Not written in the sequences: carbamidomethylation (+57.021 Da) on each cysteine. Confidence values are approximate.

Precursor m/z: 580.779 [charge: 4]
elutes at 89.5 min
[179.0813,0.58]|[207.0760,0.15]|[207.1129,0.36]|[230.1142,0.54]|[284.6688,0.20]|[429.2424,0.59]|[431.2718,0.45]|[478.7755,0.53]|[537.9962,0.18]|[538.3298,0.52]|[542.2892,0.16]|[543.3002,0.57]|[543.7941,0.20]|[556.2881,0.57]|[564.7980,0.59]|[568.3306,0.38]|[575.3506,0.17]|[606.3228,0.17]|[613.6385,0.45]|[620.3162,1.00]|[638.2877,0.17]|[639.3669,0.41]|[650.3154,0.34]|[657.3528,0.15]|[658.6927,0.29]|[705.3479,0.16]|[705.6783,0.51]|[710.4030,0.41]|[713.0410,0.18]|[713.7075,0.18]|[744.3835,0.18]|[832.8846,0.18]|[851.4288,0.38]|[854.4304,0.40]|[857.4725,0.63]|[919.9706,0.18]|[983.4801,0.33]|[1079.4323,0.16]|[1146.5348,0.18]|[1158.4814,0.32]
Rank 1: [Carbamyl]-YFQHLCDDLEVFAAHAGRK [99%]
Elemental formula: C103H150N30O30S
Share of listed intensity explained: 43%
From protein: Centromere protein T (CENPT, Q96BT3)
Protein's organism: Homo sapiens
Observed mass: 2319.087 Da
Stretches of unproven order: F2-Q3, L5-D7, D8-L9, A16-K19
Matched peaks:
179.0813,a1
207.0760,b1
284.6688,y5++
429.2424,y8++
431.2718,y4
478.7755,y9++
543.3002,y10++
568.3306,y5
613.6385,y16+++
639.3669,y6
657.3528,y12++
705.3479,y18+++
710.4030,y7
851.4288,y15++
857.4725,y8

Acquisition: The specimen is from Homo sapiens. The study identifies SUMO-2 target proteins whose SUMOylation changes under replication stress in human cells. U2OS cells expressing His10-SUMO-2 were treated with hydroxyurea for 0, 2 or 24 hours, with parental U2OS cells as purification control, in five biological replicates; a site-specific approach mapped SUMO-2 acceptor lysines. The sample: strain: U2OS; treatment: hydroxyurea; time: 2 h; extract: His10-SUMO-2 conjugate purification (denaturing). Proteins were proteolysed with trypsin. The fragmentation method was HCD.